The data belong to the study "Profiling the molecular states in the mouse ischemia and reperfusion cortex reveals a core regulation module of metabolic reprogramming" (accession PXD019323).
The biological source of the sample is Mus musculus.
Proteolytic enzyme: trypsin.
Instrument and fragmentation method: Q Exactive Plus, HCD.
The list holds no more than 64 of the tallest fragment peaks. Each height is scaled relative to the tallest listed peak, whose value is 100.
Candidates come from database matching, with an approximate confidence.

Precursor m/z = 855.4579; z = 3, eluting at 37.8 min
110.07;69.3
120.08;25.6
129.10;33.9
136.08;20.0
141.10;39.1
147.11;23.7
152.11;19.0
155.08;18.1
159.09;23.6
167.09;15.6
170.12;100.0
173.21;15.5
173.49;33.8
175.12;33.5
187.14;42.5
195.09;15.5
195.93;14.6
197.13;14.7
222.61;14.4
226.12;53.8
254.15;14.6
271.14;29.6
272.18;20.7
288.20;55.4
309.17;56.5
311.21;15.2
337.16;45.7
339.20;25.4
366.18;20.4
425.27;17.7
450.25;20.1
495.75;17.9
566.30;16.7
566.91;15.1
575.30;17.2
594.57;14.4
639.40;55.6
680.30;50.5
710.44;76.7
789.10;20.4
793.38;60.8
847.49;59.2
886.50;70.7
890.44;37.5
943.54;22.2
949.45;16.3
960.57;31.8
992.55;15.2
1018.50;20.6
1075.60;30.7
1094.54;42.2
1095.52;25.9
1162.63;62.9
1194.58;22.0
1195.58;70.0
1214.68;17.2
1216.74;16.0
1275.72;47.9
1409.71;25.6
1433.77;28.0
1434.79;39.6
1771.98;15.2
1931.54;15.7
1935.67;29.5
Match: AAGHLDDLPGALSALSDLHAHK(hib)LR (confidence 0.90)
Modifications: hydroxyisobutyrylation on K22 | Elemental formula: C112H182N34O35 | Theoretical neutral mass: 2563.3507 Da | Precursor mass error: +0.5 ppm | Explained intensity: 53% | Backbone bonds with an ion: 16 of 23 | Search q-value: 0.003
Identified fragments:
110.07;69.3 (immonium H)
120.08;25.6 (n/a)
129.10;33.9 (n/a)
136.08;20.0 (n/a)
141.10;39.1 (n/a)
147.11;23.7 (n/a)
152.11;19.0 (n/a)
155.08;18.1 (int(PG))
159.09;23.6 (n/a)
167.09;15.6 (int(GH-CO))
170.12;100.0 (n/a)
173.21;15.5 (n/a)
173.49;33.8 (n/a)
175.12;33.5 (y1)
187.14;42.5 (n/a)
195.09;15.5 (int(GH))
195.93;14.6 (n/a)
197.13;14.7 (n/a)
222.61;14.4 (n/a)
226.12;53.8 (int(PGA))
254.15;14.6 (n/a)
271.14;29.6 (n/a)
272.18;20.7 (n/a)
288.20;55.4 (y2)
309.17;56.5 (a4)
311.21;15.2 (n/a)
337.16;45.7 (b4)
339.20;25.4 (int(LPGA))
366.18;20.4 (int(HLD))
425.27;17.7 (n/a)
450.25;20.1 (b5)
495.75;17.9 (n/a)
566.30;16.7 (b12++)
566.91;15.1 (n/a)
575.30;17.2 (n/a)
594.57;14.4 (n/a)
639.40;55.6 (y4)
680.30;50.5 (b7)
710.44;76.7 (y5)
789.10;20.4 (n/a)
793.38;60.8 (b8)
847.49;59.2 (y6)
886.50;70.7 (y16++)
890.44;37.5 (b9)
943.54;22.2 (y7-NH3)
949.45;16.3 (n/a)
960.57;31.8 (y7)
992.55;15.2 (n/a)
1018.50;20.6 (b11)
1075.60;30.7 (y8)
1094.54;42.2 (n/a)
1095.52;25.9 (n/a)
1162.63;62.9 (y9)
1194.58;22.0 (n/a)
1195.58;70.0 (n/a)
1214.68;17.2 (n/a)
1216.74;16.0 (n/a)
1275.72;47.9 (y10)
1409.71;25.6 (n/a)
1433.77;28.0 (n/a)
1434.79;39.6 (n/a)
1771.98;15.2 (y16)
1931.54;15.7 (n/a)
1935.67;29.5 (n/a)